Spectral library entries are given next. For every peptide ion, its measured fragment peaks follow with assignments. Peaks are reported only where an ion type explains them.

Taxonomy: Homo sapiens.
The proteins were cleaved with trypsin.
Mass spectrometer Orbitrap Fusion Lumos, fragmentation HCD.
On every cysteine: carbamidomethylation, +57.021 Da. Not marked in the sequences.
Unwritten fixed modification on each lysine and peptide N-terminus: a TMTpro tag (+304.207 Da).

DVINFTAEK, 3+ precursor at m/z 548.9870
120.081	60	imm(F)
145.097	8	int TA-CO
173.092	9	int TA
201.087	3	int AE
221.128	5	int FT-CO
228.134	4	int IN
231.113	8	int FT-H2O
234.124	5	int NF-CO
249.123	3	int FT
262.119	4	int NF
281.680	8	y2-H2O++
305.214	6	cleaved tag
420.242	27	b1
451.321	57	y1
491.316	7	a2
519.311	88	b2
562.353	11	y2-H2O
580.363	59	y2
604.400	5	a3
632.395	66	b3
651.401	62	y3
718.443	7	a4
734.438	3	y4-H2O
746.438	100	b4
752.448	22	y4
865.511	5	a5
893.506	12	b5
899.516	3	y5
976.543	3	b6-H2O
Certainty: 0.99